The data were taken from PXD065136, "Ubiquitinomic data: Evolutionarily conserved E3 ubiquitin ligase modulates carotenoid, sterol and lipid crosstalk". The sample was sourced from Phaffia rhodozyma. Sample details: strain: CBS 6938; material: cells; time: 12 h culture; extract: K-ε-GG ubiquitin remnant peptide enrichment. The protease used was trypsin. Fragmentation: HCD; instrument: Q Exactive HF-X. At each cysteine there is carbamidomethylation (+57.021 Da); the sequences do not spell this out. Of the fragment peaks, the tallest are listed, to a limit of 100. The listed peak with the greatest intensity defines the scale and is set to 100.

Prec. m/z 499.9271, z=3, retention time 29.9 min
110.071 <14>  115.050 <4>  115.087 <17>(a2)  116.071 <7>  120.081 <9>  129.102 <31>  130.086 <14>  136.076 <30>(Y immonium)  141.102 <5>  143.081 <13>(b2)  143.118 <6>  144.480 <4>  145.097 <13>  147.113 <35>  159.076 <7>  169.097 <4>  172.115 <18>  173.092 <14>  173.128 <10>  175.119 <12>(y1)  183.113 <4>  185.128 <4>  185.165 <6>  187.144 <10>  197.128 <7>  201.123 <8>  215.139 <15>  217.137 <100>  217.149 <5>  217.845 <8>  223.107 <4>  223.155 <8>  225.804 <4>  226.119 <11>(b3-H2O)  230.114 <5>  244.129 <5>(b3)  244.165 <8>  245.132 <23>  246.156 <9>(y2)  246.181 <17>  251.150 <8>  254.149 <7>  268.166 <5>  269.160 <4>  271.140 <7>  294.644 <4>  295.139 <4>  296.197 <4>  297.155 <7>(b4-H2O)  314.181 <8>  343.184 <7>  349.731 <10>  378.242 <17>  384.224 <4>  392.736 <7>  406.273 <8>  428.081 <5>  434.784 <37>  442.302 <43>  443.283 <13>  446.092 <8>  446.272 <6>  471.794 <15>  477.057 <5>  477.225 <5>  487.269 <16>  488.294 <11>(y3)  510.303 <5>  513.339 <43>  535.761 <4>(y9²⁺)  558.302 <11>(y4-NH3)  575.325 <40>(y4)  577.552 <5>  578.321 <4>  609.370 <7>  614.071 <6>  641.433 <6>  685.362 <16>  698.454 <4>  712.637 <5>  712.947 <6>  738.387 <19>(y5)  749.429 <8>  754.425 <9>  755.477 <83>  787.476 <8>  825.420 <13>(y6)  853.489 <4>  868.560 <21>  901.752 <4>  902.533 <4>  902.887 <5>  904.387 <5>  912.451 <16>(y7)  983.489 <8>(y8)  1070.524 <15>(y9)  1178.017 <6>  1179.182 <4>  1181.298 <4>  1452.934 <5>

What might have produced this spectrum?
1. AATALSASSYSK[GG]AR 99%

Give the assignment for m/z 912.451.
The signal at m/z 912.451 corresponds to y7, namely the last 7 residues (SSYSKAR), charge 1+.

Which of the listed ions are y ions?
y1, y2, y3, y4, y5, y6, y7, y8 and y9.

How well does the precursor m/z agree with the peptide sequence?
Since the calculated m/z is 499.9267, the error works out to +0.8 ppm.